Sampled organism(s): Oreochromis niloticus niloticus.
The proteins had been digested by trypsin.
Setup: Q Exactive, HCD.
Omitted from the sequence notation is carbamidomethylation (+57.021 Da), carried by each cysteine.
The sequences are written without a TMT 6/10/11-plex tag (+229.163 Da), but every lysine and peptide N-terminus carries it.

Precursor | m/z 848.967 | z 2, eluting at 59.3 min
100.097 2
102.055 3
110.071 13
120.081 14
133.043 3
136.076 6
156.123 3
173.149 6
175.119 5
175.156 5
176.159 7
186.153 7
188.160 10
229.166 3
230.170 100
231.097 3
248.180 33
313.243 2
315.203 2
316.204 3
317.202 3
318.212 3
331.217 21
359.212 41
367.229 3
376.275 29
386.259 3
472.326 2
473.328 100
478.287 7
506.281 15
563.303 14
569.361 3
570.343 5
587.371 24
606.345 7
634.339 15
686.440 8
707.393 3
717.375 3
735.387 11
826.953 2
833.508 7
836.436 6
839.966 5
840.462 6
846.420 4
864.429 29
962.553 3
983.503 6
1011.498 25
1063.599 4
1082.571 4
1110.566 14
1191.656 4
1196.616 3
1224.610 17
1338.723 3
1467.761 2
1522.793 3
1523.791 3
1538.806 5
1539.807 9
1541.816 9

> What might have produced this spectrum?
EFGATEFVNPK [secure, 99%]

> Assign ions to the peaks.
376.275,y1
473.328,y2
587.371,y3
686.440,y4
833.508,y5
962.553,y6
1063.599,y7
1191.656,y9
1338.723,y10
359.212,b1
506.281,b2
563.303,b3
634.339,b4
735.387,b5
864.429,b6
1011.498,b7
1110.566,b8
1224.610,b9
569.361,y3-H2O
570.343,y3-NH3
717.375,b5-H2O
846.420,b6-H2O
331.217,a1
478.287,a2
606.345,a4
707.393,a5
836.436,a6
983.503,a7
1082.571,a8
1196.616,a9
839.966,prec-H2O(2+)
840.462,prec-NH3(2+)
231.097,int. TE
102.055,imm(E)
120.081,imm(F)
230.170,whole tag

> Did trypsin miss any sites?
No missed cleavages.

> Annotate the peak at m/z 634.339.
The peak at m/z 634.339 belongs to b4, i.e. the first 4 residues (EFGA), charge 1+.